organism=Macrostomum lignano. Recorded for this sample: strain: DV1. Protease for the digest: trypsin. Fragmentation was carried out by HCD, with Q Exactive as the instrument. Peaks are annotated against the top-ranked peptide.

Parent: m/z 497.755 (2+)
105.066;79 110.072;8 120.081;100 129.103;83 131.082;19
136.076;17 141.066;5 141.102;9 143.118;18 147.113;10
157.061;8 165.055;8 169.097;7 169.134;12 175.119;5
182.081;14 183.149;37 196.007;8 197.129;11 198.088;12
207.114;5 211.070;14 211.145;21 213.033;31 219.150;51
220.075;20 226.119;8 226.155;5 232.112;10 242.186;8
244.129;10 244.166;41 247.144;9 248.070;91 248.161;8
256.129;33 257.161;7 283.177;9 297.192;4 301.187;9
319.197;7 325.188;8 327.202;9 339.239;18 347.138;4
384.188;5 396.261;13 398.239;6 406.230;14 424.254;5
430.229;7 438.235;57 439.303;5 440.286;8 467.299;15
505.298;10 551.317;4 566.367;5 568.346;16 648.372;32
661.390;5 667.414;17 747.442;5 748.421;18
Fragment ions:
* 182.081 = y1 +Y
* 438.235 = y4 +KGA
* 551.317 = y5 +I
* 648.372 = y6 +P
* 747.442 = y7 +V
* 248.070 = b2 +SC(+57.02)
* 347.138 = b3 +V
* 220.075 = a2
* 257.161 = int(KGA)
* 339.239 = int(PIK)
* 396.261 = int(PIKG)
* 467.299 = int(PIKGA)
* 136.076 = immonium Y
Interpretation: SC(+57.02)VPIKGAY
Confidence: 99%
PTMs: carbamidomethylation on C2; Theoretical neutral mass: 993.4954 Da; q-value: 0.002; Peptide ends: one end was not made by the enzyme